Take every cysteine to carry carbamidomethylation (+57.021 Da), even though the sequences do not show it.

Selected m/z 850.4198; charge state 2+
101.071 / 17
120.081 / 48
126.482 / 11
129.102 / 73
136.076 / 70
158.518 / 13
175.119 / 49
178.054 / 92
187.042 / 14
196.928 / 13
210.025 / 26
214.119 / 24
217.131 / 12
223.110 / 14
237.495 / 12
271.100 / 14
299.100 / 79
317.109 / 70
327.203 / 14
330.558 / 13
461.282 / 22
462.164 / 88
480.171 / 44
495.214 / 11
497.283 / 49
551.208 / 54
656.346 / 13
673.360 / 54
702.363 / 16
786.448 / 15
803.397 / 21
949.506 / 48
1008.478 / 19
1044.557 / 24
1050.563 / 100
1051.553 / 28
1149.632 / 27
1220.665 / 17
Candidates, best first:
1. [+43.0058]-DGTYAVTYIPDKTGR (0.99)
Mods: carbamylation on the N-terminus; Error: +2.2 ppm; Bonds covered: 9 of 14; Precursor neutral mass: 1698.825 Da; Order taken from the database: D1-T3, P10-D11, K12-G14
Explained peaks: 175.12 is y1 +R; 461.28 is y4 +KTG; 673.36 is y6 +PD; 786.45 is y7 +I; 949.51 is y8 +Y; 1050.56 is y9 +T; 1149.63 is y10 +V; 1220.67 is y11 +A; 317.11 is b3 +[+43.0058]-DGT; 480.17 is b4 +Y; 551.21 is b5 +A; 656.35 is y6-17; 299.10 is b3-18; 462.16 is b4-18; 136.08 is imm Y

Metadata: The material is from Homo sapiens. Proteins were cut into peptides with trypsin. Fragmentation by HCD.